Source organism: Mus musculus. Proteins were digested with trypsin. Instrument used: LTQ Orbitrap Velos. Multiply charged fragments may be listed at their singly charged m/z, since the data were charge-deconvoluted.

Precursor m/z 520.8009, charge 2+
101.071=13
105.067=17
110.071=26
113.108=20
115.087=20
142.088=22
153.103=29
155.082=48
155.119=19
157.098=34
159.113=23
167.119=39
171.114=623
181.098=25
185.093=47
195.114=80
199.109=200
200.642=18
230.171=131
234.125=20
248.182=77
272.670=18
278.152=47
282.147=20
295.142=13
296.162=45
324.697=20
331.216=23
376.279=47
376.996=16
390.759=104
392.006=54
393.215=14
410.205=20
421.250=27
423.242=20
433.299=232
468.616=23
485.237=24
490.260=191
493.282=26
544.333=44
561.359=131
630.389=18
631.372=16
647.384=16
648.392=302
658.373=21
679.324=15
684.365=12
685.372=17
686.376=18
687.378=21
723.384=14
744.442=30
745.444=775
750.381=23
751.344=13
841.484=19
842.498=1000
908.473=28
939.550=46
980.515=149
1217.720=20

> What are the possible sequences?
TPPPSQGK(tmt)
Reliability: secure

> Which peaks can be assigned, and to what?
376.279,y1
433.299,y2
561.359,y3
648.392,y4
324.697,y4²⁺
745.444,y5
842.498,y6
939.550,y7
199.109,b2
296.162,b3
393.215,b4
544.333,y3-NH3
181.098,b2-H2O
278.152,b3-H2O
171.114,a2
157.098,int PS-CO
167.119,int PP-CO
185.093,int PS
195.114,int PP
282.147,int PPS
410.205,int PPSQ
101.071,Imm-Q
230.171,intact tag

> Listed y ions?
y1, y2, y3, y4, y5, y6 and y7.

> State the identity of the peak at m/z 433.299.
The signal at m/z 433.299 is annotated y2: the last 2 residues (GK), charge 1+.

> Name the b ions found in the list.
b2, b3 and b4.

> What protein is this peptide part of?
Myelin basic protein (Mbp, P04370), residues 229 to 236.